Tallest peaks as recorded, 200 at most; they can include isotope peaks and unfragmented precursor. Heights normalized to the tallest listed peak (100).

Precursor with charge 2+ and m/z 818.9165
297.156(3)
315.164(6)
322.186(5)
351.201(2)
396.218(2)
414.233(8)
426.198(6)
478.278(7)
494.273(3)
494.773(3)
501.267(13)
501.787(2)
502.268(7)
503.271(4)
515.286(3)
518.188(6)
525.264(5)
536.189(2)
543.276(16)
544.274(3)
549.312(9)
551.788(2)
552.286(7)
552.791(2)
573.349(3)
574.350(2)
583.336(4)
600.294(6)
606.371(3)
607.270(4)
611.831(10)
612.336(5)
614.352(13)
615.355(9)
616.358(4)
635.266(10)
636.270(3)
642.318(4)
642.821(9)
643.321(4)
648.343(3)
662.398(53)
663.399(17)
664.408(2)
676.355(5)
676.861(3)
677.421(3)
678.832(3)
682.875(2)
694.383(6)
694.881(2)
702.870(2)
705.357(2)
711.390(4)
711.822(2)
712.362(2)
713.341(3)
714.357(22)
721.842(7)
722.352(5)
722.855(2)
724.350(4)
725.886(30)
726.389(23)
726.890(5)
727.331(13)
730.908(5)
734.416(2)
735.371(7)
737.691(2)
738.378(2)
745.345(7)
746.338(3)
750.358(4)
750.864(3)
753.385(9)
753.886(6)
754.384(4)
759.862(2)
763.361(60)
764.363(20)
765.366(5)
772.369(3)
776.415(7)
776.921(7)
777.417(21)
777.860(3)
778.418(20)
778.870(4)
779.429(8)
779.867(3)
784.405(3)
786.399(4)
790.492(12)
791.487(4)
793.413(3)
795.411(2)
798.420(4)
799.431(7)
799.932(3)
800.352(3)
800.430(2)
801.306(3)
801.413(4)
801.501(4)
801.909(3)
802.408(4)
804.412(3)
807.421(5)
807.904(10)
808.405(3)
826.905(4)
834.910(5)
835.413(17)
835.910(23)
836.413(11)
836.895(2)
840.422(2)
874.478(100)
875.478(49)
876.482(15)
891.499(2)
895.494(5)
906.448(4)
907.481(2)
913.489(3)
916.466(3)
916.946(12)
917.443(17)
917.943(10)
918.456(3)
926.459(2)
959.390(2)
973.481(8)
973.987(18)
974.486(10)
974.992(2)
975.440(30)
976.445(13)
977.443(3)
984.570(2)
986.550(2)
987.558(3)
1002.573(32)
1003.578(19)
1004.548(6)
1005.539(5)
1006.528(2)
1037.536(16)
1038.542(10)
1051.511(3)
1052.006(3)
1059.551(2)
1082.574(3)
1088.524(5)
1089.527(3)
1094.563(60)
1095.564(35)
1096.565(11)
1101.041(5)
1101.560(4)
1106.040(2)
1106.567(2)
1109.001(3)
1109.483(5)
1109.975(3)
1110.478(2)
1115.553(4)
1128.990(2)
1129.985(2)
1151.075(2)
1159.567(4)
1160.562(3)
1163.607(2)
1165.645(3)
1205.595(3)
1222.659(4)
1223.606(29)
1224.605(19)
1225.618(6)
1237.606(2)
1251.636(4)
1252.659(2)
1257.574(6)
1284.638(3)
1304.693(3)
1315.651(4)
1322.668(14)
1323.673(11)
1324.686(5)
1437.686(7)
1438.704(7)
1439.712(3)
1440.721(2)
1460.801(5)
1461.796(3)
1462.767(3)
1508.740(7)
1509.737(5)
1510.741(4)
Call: KADVEGYPDIAGVFR (prob. 99%)
Mods: none
Formula: C74H113N19O23
Calculated monoisotopic mass: 1635.8257 Da
Intensity explained: 48%
Residues the ladder does not order: G12-V13, F14-R15
Interpreted peaks:
y8	874.478
b7	763.361
y10	1094.563
y6	662.398
y8 iso1	875.478
y10 iso1	1095.564
b9	975.440
y11	1223.606
y7	777.417
b7 iso1	764.363
y7 iso1	778.418
y11 iso1	1224.605
y6 iso1	663.399
b5	543.276
y9	1037.536
y8 iso2	876.482
y12	1322.668
b9 iso1	976.445
y10 iso2	1096.565
y12 iso1	1323.673
y9 iso1	1038.542
y5	549.312
b4	414.233
y13	1437.686
b7-H2O	745.345
y4	478.278
y14	1508.740
y11 iso2	1225.618
b3	315.164
b6	600.294
b7 iso2	765.366
b10	1088.524
y14 iso1	1509.737
y2	322.186
b5-H2O	525.264
y12 iso2	1324.686
b11	1159.567
b13	1315.651
y14 iso2	1510.741
b7-NH3	746.338
b9 iso2	977.443
b3-H2O	297.156
b11 iso1	1160.562
y11-H2O	1205.595
b10 iso1	1089.527
y6 iso2	664.408
b4-H2O	396.218

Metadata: Digestion protease: trypsin. Instrument and fragmentation method: LTQ Orbitrap Velos, CID.